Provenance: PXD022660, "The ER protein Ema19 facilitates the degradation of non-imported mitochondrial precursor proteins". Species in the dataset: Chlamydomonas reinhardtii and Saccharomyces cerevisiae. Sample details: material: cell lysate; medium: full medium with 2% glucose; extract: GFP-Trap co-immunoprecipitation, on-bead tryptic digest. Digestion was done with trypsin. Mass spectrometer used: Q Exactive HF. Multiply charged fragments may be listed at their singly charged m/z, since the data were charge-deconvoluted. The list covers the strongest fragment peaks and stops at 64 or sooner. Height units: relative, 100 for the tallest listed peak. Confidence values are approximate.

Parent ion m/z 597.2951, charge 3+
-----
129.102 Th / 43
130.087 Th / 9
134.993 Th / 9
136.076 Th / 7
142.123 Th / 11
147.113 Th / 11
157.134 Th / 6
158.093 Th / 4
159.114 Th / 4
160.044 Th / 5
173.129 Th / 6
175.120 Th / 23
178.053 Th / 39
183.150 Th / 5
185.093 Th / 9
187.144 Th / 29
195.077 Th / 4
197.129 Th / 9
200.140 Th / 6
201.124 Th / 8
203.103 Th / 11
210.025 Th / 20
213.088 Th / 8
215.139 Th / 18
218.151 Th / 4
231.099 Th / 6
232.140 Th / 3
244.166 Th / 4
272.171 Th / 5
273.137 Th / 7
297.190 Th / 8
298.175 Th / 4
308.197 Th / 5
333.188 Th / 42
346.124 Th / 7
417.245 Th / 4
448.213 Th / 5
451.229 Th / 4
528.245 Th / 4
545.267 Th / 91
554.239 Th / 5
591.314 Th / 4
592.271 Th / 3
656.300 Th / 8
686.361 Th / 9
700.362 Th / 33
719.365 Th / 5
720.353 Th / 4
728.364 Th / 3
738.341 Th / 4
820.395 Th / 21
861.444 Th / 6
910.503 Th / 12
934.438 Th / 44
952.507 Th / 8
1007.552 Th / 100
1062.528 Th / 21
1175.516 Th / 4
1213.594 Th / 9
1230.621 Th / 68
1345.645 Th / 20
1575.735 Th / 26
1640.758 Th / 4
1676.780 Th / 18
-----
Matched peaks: 175.120: y1 +R | 232.140: y2 +G | 333.188: y3 +T | 448.213: y4 +D | 545.267: y5 +P | 273.137: y5(2+) | 820.395: y7 +FQ | 934.438: y8 +N | 1062.528: y9 +K | 1230.621: y11 +PA | 1345.645: y12 +D | 1575.735: y14 +TE | 1676.780: y15 +T | 215.139: b2 +IT | 158.093: y1-NH3 | 528.245: y5-NH3 | 656.300: y6-NH3 | 1213.594: y11-NH3 | 197.129: b2-H2O | 298.175: b3-H2O | 720.353: b13-H2O(2+) | 187.144: a2 | 185.093: internal-DP-CO | 200.140: internal-AK | 203.103: internal-TT | 213.088: internal-DP | 231.099: internal-TE | 297.190: internal-PAK | 346.124: internal-TED | 686.361: internal-PAKNFQ
Match: ITTEDPAKNFQPDTGR
Confidence: confident, 99%
Next best: none in contention
Modified residues: none
Calculated mass: 1788.8642 Da
Matched intensity: 57%
Cleavages seen: 12 of 15
Protein match: Pyruvate carboxylase 1 (PYC1, P11154)
Observed mass: 1788.863 Da
Residues whose order the peaks leave open: T3-E4, P6-A7, F10-Q11